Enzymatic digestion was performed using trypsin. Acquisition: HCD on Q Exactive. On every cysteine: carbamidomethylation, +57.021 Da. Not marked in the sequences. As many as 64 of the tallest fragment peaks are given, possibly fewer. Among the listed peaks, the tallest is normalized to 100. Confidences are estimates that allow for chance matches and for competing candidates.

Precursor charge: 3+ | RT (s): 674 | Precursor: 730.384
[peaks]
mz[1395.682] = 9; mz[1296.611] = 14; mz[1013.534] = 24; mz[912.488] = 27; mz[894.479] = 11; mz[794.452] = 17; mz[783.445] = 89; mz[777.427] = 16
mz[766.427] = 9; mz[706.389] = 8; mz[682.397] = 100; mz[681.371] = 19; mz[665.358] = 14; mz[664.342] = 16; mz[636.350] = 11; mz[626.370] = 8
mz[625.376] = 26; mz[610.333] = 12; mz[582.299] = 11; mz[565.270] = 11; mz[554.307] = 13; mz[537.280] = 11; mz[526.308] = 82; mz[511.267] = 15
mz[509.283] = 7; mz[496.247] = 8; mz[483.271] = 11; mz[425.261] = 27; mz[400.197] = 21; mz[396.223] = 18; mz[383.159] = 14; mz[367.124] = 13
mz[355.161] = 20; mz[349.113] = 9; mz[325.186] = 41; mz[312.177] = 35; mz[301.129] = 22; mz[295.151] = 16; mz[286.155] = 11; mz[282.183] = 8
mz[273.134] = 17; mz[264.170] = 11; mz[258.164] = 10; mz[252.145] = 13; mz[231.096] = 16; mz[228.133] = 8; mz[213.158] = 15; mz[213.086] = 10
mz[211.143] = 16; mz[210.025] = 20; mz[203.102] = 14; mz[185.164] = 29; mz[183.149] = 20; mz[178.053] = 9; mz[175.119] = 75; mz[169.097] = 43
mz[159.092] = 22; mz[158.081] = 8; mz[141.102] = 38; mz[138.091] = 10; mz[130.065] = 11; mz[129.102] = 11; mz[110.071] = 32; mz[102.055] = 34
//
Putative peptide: APLNWVLVN(-nh3)GETETGVTLHR
Certainty: 0.70
Marked peaks: 102.055: immonium E; 110.071: immonium H; 141.102: a2+; 159.092: immonium W; 169.097: b2+; 175.119: y1+; 183.149: PL-CO internal; 185.164: VL-CO internal; 203.102: ET-CO internal; 211.143: PL internal; 213.086: ET-H2O internal; 213.158: VL internal; 228.133: LN internal; 231.096: ET internal; 264.170: b3-H2O+; 273.134: NW-CO internal; 282.183: b3+; 286.155: WV internal; 295.151: y2-NH3+; 301.129: NW internal; 312.177: y2+; 325.186: PLN internal; 396.223: b4+; 400.197: NWV internal; 425.261: y3+; 509.283: y4-NH3+; 511.267: PLNW internal; 526.308: y4+; 554.307: a5+; 565.270: b5-NH3+; 582.299: b5+; 610.333: PLNWV internal; 625.376: y5+; 664.342: b6-NH3+; 681.371: b6+; 682.397: y6+; 777.427: b7-NH3+; 783.445: y7+; 794.452: b7+; 894.479: y8-H2O+; 912.488: y8+; 1013.534: y9+; 1296.611: y12+; 1395.682: y13+